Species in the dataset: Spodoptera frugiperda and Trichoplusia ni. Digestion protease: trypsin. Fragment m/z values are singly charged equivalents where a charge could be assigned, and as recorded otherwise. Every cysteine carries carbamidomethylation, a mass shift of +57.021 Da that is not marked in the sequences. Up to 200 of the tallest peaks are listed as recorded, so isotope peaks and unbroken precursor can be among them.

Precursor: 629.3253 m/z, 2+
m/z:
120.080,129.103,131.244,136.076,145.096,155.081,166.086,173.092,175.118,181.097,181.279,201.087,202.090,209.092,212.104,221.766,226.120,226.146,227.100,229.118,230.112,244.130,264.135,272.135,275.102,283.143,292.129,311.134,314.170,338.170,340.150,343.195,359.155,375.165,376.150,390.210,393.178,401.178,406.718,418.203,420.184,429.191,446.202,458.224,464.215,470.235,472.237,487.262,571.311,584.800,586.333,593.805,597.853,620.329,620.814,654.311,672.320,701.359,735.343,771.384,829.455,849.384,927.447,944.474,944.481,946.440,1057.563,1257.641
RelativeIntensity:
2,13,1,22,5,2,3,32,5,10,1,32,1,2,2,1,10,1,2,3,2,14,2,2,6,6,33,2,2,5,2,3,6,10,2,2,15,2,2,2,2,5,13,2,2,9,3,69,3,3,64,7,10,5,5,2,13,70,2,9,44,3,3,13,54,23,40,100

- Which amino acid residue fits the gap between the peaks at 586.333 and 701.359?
  Observed 115.026, residue mass 115.027, matched to aspartate (D).

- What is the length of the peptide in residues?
  11 residues in total.

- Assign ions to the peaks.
  173.092	a(2)
175.118	y(1)
201.087	b(2)
202.090	b(2) M+1
229.118	int. ID
244.130	int. DK
272.135	y(2)-17
314.170	b(3)
343.195	int. KDV
359.155	int. DKD
390.210	y(3)
406.718	y(7)-17^2
429.191	b(4)
458.224	int. DKDV
470.235	y(4)-17
472.237	int. IDKD
487.262	y(4)
584.800	y(10)-18^2
586.333	y(5)
593.805	y(10)^2
620.329	precursor-18^2
620.814	precursor-17^2
654.311	b(6)-18
672.320	b(6)
701.359	y(6)
771.384	b(7)
829.455	y(7)
927.447	y(8)-17
944.481	y(8)
1057.563	y(9)
1257.641	precursor

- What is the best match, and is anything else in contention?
  AEIDKDVPTNR
Match confidence: 99%

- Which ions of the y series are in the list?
  y1, y3, y4, y5, y6, y7, y8, y9 and y10.

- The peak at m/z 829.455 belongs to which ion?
  For m/z 829.455, the assignment is y(7): the last 7 residues (KDVPTNR), charge 1+.

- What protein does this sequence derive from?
  Regucalcin (LOC113500261, A0A7E5W7X7, Trichoplusia ni), residues 119 to 129.

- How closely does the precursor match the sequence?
  The m/z should be 629.3253 in theory, so the error is 0.0 ppm.